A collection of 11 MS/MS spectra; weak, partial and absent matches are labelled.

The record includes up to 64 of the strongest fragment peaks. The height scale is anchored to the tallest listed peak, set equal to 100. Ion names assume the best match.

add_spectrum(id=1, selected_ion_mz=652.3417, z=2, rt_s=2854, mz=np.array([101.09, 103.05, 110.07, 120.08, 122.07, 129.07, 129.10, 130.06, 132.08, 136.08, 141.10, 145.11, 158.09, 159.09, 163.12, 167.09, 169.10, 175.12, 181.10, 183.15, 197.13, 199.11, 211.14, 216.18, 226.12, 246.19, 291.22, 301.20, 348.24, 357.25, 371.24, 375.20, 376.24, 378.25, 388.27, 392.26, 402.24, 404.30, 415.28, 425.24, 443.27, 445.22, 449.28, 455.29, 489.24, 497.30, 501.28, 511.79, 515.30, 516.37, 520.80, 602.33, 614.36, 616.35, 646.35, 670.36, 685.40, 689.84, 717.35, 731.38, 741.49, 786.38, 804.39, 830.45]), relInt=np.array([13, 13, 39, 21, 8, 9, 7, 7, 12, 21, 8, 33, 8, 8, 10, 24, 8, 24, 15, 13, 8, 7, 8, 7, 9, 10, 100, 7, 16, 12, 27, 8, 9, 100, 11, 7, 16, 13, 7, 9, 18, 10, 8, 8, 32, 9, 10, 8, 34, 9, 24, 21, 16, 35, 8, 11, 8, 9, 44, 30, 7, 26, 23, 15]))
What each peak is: no ion series assigned
Proposed sequence: unknown
Measured neutral mass: 1302.669 Da

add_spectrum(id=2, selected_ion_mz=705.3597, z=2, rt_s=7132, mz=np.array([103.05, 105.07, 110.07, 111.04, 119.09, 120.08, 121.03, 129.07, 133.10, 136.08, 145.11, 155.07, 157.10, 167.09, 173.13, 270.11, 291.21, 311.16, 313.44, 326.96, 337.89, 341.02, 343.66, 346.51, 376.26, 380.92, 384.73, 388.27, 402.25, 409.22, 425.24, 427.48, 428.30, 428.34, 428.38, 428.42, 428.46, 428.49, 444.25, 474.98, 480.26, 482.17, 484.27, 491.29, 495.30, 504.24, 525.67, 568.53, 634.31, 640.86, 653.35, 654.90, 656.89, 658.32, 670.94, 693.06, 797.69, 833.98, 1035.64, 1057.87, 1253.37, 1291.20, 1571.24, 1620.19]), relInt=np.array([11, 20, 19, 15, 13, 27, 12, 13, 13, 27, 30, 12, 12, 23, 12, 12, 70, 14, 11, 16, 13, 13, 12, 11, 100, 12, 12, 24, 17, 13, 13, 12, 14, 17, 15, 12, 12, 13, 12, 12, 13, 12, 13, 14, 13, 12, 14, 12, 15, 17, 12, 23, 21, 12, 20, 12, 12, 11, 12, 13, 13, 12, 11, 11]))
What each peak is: no ion series assigned
Proposed sequence: no confident match
Measured neutral mass: 1408.705 Da

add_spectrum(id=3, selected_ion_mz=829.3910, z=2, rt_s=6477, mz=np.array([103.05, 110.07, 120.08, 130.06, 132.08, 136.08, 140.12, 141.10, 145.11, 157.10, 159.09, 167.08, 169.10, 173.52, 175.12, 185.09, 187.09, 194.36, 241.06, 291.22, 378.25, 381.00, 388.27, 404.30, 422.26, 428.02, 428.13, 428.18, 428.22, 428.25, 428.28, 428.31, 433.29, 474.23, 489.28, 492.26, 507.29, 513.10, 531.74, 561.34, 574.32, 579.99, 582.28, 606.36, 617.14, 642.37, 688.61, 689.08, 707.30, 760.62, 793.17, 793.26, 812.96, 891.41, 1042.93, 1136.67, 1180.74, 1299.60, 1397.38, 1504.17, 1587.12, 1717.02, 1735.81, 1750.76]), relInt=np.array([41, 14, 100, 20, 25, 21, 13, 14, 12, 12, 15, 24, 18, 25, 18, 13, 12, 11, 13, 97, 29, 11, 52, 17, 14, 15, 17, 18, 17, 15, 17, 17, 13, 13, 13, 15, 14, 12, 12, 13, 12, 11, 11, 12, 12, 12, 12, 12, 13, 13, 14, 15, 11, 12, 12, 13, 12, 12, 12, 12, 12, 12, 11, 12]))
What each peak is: no ion series assigned
Proposed sequence: unidentified
Measured neutral mass: 1656.767 Da

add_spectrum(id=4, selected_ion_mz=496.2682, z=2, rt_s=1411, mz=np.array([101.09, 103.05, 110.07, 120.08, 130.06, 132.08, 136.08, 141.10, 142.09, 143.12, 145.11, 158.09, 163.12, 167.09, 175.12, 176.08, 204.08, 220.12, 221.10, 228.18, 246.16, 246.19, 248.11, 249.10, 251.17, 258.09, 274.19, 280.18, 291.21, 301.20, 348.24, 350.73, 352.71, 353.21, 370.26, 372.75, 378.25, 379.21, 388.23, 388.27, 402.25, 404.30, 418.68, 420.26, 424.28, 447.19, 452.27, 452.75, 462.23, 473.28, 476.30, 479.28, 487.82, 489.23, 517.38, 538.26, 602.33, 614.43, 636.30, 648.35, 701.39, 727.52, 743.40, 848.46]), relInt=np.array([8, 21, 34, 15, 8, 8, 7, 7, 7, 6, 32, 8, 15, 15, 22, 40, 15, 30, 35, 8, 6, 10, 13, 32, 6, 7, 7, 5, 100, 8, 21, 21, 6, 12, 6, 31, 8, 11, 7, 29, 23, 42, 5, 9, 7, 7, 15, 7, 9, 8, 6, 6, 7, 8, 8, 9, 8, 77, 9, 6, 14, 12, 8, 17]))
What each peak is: no ion series assigned
Proposed sequence: unidentified
Measured neutral mass: 990.522 Da

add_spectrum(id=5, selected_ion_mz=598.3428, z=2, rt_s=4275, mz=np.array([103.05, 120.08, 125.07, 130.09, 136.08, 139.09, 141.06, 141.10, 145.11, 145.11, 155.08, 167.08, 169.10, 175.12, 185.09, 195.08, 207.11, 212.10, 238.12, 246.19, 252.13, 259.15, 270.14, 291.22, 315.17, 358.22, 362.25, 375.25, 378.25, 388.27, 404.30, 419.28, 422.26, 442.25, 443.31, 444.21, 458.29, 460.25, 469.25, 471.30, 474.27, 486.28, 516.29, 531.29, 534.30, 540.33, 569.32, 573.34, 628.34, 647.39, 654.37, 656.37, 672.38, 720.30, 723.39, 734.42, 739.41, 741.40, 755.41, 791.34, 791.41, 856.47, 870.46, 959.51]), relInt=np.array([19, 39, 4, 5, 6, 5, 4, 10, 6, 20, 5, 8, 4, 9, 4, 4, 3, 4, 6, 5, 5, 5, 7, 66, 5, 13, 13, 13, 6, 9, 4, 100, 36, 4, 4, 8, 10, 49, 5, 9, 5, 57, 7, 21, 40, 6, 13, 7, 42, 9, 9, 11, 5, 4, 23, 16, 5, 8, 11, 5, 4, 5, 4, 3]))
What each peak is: 291.22 is y1; 378.25 is y2; 460.25 is b3; 573.34 is b4; 442.25 is b3-H2O; 656.37 is b5-H2O
Proposed sequence: [iTRAQ4plex]-LSDITGSSK[iTRAQ4plex] (prob. 0.45); anything else (prob. 0.55)
Measured neutral mass: 1194.671 Da

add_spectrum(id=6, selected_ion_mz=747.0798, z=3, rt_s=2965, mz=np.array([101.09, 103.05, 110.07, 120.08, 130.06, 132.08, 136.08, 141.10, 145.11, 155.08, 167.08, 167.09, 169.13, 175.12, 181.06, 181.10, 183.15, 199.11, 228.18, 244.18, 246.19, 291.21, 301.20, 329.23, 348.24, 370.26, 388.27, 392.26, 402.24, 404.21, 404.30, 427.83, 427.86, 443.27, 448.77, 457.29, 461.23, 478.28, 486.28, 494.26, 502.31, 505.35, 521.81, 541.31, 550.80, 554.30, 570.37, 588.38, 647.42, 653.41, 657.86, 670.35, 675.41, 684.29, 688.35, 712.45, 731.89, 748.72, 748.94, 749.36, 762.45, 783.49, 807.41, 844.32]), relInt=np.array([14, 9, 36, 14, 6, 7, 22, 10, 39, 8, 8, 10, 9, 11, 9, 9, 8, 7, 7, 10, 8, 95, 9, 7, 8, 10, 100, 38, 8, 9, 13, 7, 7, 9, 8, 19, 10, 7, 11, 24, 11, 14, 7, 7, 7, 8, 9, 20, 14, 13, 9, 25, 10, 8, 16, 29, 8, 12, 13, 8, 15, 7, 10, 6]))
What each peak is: no ion series assigned
Proposed sequence: no peptide assigned
Measured neutral mass: 2238.218 Da

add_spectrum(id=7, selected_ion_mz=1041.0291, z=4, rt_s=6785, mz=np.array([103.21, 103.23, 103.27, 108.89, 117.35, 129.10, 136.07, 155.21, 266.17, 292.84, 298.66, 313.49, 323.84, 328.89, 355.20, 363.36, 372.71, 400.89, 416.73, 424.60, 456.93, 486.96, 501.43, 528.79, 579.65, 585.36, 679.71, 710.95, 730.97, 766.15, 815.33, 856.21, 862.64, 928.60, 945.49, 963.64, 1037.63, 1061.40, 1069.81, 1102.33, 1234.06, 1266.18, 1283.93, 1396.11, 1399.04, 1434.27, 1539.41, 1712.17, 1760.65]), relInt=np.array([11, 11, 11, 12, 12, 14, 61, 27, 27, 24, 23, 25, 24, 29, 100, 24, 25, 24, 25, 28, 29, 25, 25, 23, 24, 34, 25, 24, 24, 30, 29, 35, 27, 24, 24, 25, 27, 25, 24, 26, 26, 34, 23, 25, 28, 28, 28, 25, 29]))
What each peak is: no ion series assigned
Proposed sequence: no confident match
Measured neutral mass: 4160.087 Da

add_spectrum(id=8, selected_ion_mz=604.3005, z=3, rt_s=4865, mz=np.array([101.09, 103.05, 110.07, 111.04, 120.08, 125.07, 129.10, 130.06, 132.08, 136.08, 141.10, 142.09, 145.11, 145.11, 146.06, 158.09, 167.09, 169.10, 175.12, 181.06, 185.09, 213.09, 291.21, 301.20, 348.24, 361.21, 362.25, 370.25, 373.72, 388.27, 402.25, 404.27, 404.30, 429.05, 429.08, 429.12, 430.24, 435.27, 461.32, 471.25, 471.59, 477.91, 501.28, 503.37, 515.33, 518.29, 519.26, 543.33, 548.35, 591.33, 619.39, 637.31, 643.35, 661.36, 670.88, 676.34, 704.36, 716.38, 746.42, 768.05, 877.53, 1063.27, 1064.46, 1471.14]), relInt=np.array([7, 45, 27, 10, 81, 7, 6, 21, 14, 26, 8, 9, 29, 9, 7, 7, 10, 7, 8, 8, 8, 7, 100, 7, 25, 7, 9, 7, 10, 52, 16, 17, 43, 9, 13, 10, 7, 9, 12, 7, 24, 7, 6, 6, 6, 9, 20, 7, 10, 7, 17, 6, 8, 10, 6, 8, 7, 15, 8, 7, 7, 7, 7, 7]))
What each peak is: no ion series assigned
Proposed sequence: unknown
Measured neutral mass: 1809.880 Da

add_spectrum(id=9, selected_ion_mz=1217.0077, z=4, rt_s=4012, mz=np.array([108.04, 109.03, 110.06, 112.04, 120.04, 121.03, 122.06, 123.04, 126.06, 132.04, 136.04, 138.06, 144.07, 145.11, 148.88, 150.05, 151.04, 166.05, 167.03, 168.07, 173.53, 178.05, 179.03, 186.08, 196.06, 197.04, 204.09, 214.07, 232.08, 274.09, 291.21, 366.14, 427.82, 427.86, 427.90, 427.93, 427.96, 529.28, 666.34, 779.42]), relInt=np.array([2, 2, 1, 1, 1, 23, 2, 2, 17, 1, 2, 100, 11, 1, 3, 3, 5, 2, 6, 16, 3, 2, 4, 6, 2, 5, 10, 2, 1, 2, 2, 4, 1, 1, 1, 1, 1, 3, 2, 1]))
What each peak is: no ion series assigned
Proposed sequence: no reliable match
Measured neutral mass: 4864.002 Da

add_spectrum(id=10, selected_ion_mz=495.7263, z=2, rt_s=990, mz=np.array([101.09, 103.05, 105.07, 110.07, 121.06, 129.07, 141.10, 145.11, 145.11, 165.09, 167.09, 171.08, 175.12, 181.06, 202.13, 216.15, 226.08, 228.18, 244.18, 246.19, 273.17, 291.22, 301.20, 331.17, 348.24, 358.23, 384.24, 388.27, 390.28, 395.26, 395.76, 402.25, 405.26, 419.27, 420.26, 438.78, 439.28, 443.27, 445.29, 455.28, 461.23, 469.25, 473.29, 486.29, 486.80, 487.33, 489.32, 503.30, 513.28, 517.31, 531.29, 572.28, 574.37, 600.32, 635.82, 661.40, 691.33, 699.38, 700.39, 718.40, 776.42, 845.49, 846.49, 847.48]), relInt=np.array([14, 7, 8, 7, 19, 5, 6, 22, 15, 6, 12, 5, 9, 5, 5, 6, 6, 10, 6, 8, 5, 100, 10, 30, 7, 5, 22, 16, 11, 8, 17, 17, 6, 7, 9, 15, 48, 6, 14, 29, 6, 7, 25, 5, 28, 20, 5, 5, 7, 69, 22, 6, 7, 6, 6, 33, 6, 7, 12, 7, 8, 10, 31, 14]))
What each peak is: no ion series assigned
Proposed sequence: no confident match
Measured neutral mass: 989.438 Da

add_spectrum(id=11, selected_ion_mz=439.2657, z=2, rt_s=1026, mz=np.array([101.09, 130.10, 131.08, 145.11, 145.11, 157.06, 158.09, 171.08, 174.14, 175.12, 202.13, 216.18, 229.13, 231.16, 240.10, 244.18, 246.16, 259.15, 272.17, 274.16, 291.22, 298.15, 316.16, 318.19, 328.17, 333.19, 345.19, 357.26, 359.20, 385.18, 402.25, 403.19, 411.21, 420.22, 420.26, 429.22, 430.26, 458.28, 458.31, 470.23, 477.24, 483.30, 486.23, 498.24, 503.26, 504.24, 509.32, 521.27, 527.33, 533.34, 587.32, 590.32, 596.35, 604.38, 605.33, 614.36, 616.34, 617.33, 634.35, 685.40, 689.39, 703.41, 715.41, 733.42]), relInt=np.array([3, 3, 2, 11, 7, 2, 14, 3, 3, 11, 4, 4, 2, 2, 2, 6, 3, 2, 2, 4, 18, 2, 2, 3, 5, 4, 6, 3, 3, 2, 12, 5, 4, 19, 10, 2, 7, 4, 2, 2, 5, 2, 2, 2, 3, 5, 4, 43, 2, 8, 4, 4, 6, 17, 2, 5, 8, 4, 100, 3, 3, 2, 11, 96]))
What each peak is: 175.12 is y1; 246.16 is y2; 333.19 is y3; 634.35 is y6; 244.18 is b1; 703.41 is b6; 158.09 is y1-NH3; 229.13 is y2-NH3; 316.16 is y3-NH3; 616.34 is y6-H2O; 617.33 is y6-NH3; 527.33 is b4-H2O; 614.36 is b5-H2O; 685.40 is b6-H2O; 216.18 is a1; 430.26 is p-H2O(2+); 145.11 is cleaved tag
Proposed sequence: [iTRAQ4plex]-VVTTSAR (prob. 0.45); anything else (prob. 0.55)
Measured neutral mass: 876.517 Da

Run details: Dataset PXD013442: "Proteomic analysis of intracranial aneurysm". Derived from Homo sapiens. Sample details: material: brain vessel tissue; groups in itraq mix: control and three intracranial aneurysm subgroups (pooled). Digestion of the proteins employed trypsin. Acquired on LTQ Orbitrap with HCD.